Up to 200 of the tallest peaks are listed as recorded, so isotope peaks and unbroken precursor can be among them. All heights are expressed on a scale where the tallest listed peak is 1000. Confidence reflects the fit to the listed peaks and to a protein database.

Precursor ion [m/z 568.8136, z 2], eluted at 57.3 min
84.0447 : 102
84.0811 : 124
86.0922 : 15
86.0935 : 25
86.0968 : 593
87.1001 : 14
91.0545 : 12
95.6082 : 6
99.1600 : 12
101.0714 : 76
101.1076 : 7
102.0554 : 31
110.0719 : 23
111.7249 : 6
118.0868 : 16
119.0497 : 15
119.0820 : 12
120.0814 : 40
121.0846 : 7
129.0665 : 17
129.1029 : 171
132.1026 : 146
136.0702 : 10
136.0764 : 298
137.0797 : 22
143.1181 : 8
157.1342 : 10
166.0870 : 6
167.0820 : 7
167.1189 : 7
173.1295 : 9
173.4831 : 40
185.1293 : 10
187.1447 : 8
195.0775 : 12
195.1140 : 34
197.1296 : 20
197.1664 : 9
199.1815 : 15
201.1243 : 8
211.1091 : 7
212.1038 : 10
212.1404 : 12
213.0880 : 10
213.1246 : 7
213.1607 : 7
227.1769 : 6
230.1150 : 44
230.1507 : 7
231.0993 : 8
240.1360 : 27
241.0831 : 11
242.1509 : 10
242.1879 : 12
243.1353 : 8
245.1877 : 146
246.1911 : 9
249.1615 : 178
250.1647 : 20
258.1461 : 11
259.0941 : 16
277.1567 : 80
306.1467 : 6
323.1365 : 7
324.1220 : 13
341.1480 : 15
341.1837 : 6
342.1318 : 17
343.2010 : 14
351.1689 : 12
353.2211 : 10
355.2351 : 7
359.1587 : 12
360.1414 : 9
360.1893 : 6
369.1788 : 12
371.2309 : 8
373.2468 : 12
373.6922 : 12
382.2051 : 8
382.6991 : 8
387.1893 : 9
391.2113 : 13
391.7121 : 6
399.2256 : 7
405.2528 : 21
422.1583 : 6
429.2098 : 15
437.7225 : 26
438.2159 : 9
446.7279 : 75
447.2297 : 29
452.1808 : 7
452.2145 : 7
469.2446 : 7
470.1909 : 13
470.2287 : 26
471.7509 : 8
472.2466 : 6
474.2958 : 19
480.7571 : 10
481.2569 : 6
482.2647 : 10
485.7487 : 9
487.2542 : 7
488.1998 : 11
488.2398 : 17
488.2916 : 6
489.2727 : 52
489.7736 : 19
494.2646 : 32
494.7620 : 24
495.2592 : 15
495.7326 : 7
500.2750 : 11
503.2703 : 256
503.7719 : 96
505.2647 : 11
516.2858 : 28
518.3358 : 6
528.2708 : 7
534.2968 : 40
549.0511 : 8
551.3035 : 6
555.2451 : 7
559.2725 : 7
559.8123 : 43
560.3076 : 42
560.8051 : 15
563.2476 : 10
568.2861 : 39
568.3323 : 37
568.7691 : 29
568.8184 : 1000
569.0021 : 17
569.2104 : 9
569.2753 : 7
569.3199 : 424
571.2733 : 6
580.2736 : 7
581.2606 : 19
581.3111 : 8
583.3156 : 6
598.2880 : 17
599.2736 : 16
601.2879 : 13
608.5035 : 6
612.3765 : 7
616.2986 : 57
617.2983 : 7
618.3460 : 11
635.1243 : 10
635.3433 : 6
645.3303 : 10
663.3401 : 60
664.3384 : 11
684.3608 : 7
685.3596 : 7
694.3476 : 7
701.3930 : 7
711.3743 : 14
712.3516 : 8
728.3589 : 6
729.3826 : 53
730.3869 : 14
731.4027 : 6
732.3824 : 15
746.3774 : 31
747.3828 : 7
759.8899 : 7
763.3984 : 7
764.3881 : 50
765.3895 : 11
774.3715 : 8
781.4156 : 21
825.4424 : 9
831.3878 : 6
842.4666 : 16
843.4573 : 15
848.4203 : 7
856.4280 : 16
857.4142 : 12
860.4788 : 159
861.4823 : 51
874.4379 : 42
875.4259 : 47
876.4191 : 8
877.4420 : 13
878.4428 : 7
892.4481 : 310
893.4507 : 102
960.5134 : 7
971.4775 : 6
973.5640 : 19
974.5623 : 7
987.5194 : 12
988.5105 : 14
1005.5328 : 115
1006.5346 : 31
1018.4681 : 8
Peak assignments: y(1)+ (132.1026); y(2)+ (245.1877); y(3)+ (373.2468); y(4)+ (474.2958); y(6)+ (732.3824); y(7)+ (860.4788); y(8)+ (973.5640); b(2)+ (277.1567); b(3)+ (405.2528); b(4)+ (534.2968); b(5)+ (663.3401); b(6)+ (764.3881); b(6)++ (382.6991); b(7)+ (892.4481); b(7)++ (446.7279); b(8)+ (1005.5328); b(8)++ (503.2703); y(2)-H2O+ (227.1769); y(3)-H2O+ (355.2351); y(7)-H2O+ (842.4666); y(7)-NH3+ (843.4573); b(4)-H2O+ (516.2858); b(5)-H2O+ (645.3303); b(6)-H2O+ (746.3774); b(6)-H2O++ (373.6922); b(7)-H2O+ (874.4379); b(7)-NH3+ (875.4259); b(7)-H2O++ (437.7225); b(7)-NH3++ (438.2159); b(8)-H2O+ (987.5194); b(8)-NH3+ (988.5105); b(8)-H2O++ (494.2646); a(2)+ (249.1615); a(5)+ (635.3433); prec-H2O++ (559.8123); prec++ (568.8184); int TQ-H2O (212.1038); int ET-H2O (213.0880); int TQ (230.1150); int KE-CO (230.1507); int ET (231.0993); int KE-H2O (240.1360); int EE-H2O (241.0831); int QL (242.1509); int LK (242.1879); int KE (258.1461); int EE (259.0941); int ETQ-H2O (341.1480); int EET-H2O (342.1318); int TQL (343.2010); int LKE-H2O (353.2211); int ETQ (359.1587); int EET (360.1414); int KEE-H2O (369.1788); int LKE (371.2309); int KEE (387.1893); int ETQL (472.2466); int EETQ (488.1998); int KEET (488.2398); int LKEE (500.2750); imm. E-H2O (84.0447); imm. K-NH3 (84.0811); imm. L/I (86.0968); imm. Q (101.0714); imm. K (101.1076); imm. E (102.0554); imm. Y (136.0764); imm. L/I iso1 (87.1001); imm. Y iso1 (137.0797); y(2)+ iso1 (246.1911); a(2)+ iso1 (250.1647); b(7)++ iso1 (447.2297); b(8)-H2O++ iso1 (494.7620); b(8)-H2O++ iso2 (495.2592); b(8)++ iso1 (503.7719); b(5)+ iso1 (664.3384); b(6)-H2O+ iso1 (747.3828); b(6)+ iso1 (765.3895); y(7)+ iso1 (861.4823); b(7)+ iso1 (893.4507); y(8)+ iso1 (974.5623); b(8)+ iso1 (1006.5346)
Call: YLKEETQLL (99%)
Theoretical neutral mass: 1135.6125 Da; Error: +0.1 ppm; Intensity explained: 71%; Backbone bonds with an ion: 8 of 8; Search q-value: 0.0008; Organism: Homo sapiens; Order taken from the database: none

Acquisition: The sample under study is from Homo sapiens. Recorded for this sample: run type: fraction series; strain: SK-N-MC expressing HLA-A*02:01; material: cells; health: Ewing sarcoma; treatment: interferon gamma; dose: 100 IU/mL; time: 24 h; extract: HLA class I peptides (bb7.2 immunoprecipitation); fraction: 10. The peptides were not produced by a protease digestion step. Note that the data were acquired on Orbitrap Fusion with HCD fragmentation.